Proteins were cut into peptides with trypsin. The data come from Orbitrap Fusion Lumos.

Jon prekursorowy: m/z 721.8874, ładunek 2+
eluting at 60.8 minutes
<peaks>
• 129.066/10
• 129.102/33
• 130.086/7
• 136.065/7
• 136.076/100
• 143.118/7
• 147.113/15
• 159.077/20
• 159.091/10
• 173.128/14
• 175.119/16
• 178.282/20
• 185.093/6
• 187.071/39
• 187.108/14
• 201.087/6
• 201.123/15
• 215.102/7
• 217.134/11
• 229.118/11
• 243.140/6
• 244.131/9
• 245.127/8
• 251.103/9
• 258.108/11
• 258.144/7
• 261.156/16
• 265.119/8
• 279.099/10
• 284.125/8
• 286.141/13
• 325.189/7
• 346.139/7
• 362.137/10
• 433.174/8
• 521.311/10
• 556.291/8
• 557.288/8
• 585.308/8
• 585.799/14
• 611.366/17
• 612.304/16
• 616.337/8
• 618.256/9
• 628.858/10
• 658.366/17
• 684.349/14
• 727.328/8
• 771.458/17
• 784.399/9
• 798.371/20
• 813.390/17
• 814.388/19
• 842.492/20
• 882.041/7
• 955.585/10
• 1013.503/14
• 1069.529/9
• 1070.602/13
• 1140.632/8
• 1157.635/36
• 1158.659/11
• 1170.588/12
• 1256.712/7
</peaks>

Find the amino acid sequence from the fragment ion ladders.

Precursor m/z 721.8874, charge 2+, neutral mass 1441.760 Da.

Start at 19.018 (water plus a proton) and follow the y series from the C-terminus:
y1 147.113: +128.095 = K
y2 261.156: +114.043 = N
y4 521.311: +260.155 = a mass that would fit F + L/I
y5 658.366: +137.055 = H
y6 771.458: +113.092 = L/I
y7 842.492: +71.034 = A
y8 955.585: +113.093 = L/I
y9 1070.602: +115.017 = D
y10 1157.635: +87.033 = S
y11 1256.712: +99.077 = V
Between the last y ion and the whole peptide (MH+): 186.06 = a mass that would fit A + D, or E + G

For the b series, read from the N-terminus and start from a proton (1.007):
b(n) 187.071: +186.064 = a mass that would fit W, or A + D, or E + G
b(n) 286.141: +99.070 = V
b(n) 1069.529: +783.388 = a gap, left open
(MH+ - H2O) less the final b ion: 355.23 = a gap, left open

b 1069.529 plus y 521.311 differs from the neutral mass plus two protons by 147.07 = F
b 1069.529 plus y 261.156 differs from the neutral mass plus two protons by 113.09 = L/I

That gives (186.064 Da)VSDLALHFLNK; these steps do not settle the rest. Leu and Ile weigh the same, so both are written L.

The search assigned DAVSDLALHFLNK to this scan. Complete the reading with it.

The gap of 186.064 is DA, calculated 186.064.
Its calculated mass is 1441.757 Da, and the precursor gives 1441.760.

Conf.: very strong
Identified fragments: y1 147.113 | y2 261.156 | y4 521.311 | y5 658.366 | y6 771.458 | y7 842.492 | y8 955.585 | y9 1070.602 | y10 1157.635 | y11 1256.712 | y11²⁺ 628.858 | b2 187.071 | b3 286.141 | b10 1069.529 | y1-H2O 129.102 | y1-NH3 130.086 | y2-NH3 244.131 | a2 159.077 | a3 258.144